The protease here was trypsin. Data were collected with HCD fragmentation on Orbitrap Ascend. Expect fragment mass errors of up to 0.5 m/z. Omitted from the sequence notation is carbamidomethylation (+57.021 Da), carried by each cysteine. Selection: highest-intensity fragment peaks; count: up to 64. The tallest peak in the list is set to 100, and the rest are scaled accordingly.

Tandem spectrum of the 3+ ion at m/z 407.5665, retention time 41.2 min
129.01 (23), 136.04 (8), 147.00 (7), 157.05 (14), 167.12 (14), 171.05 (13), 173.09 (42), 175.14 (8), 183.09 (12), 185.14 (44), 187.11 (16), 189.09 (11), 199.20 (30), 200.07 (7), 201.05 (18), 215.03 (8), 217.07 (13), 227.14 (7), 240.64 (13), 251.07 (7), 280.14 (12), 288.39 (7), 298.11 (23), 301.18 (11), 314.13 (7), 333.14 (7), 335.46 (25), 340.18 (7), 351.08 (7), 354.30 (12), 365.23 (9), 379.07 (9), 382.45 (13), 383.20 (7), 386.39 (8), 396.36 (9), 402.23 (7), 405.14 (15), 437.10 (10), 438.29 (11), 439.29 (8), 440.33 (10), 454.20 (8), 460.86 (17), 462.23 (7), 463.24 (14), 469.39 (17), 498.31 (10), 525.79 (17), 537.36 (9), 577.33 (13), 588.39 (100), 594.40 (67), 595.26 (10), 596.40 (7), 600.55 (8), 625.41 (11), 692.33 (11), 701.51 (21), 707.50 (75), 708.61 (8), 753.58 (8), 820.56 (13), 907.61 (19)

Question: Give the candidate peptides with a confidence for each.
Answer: LDAQR[+10.0083]LISER[+10.0083]
Probability correct: 95%
Alternatives: n/a

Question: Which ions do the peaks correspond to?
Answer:
* 707.50 = b6
* 594.40 = b5
* 185.14 = y1
* 907.61 = b8
* 820.56 = b7
* 354.30 = b6^2
* 595.26 = b5+i
* 454.20 = b8^2
* 708.61 = b6+i
* 383.20 = y3-18

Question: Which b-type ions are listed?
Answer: b5, b6, b7 and b8.

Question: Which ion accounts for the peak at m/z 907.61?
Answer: m/z 907.61 corresponds to b8, i.e. the first 8 residues (LDAQRLIS), charge 1+.

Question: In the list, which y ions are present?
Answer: y1.

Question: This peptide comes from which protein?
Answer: TIMELESS-interacting protein (TIPIN, Q9BVW5), residues 67 to 76.